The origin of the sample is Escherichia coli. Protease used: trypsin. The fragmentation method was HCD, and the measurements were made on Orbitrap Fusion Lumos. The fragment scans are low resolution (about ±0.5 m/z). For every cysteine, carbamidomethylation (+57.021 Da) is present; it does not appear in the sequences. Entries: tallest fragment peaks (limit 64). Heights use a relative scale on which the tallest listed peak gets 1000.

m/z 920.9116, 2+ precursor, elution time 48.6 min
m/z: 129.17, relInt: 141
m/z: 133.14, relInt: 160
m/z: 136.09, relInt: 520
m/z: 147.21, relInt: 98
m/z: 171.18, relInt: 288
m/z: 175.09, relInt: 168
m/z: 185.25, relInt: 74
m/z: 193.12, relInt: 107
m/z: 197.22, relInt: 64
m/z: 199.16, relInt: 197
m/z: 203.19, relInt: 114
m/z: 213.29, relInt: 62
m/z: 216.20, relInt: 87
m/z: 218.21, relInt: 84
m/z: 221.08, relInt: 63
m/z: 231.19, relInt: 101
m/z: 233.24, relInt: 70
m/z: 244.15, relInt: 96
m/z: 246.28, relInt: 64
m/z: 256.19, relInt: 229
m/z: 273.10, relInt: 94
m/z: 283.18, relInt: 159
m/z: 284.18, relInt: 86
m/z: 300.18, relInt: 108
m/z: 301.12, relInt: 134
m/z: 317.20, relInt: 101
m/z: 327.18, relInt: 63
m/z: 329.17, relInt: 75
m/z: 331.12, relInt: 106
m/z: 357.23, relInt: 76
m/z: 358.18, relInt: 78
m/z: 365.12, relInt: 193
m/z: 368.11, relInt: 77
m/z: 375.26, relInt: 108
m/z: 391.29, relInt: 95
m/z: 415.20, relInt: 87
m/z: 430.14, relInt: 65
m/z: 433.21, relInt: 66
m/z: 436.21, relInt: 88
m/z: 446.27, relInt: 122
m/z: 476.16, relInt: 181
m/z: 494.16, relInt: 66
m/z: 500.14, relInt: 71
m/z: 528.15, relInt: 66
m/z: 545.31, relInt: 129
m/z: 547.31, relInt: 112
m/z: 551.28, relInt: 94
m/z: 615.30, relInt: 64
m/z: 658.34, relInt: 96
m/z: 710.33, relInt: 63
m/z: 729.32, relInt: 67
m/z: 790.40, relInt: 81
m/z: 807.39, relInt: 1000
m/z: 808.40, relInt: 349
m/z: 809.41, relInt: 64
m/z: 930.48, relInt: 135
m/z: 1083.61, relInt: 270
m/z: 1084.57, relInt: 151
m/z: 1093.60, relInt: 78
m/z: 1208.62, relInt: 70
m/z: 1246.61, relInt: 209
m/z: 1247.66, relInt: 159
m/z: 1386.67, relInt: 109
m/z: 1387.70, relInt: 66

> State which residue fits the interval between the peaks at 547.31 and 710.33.
Taking the difference yields 163.02, in agreement with tyrosine (Y), residue mass 163.06.

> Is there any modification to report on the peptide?
Yes. What should be reported: oxidation on M5.

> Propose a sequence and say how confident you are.
TECGM[+15.9949]YYLPYATSLR
Est. probability: 0.99

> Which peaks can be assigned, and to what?
| m/z | ion |
|---|---|
| 136.09 | imm(Y) |
| 175.09 | y1 |
| 203.19 | a2 |
| 231.19 | b2 |
| 357.23 | y3-H2O |
| 358.18 | y3-NH3 |
| 375.26 | y3 |
| 391.29 | b3 |
| 430.14 | b4-H2O |
| 476.16 | y4 |
| 547.31 | y5 |
| 710.33 | y6 |
| 790.40 | y7-NH3 |
| 807.39 | y7 |
| 808.40 | y7 M+1 |
| 1083.61 | y9 |
| 1084.57 | y9 M+1 |
| 1246.61 | y10 |
| 1247.66 | y10 M+1 |

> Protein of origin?
Glutamate--cysteine ligase (gshA, Q8X900), residues 221 to 235.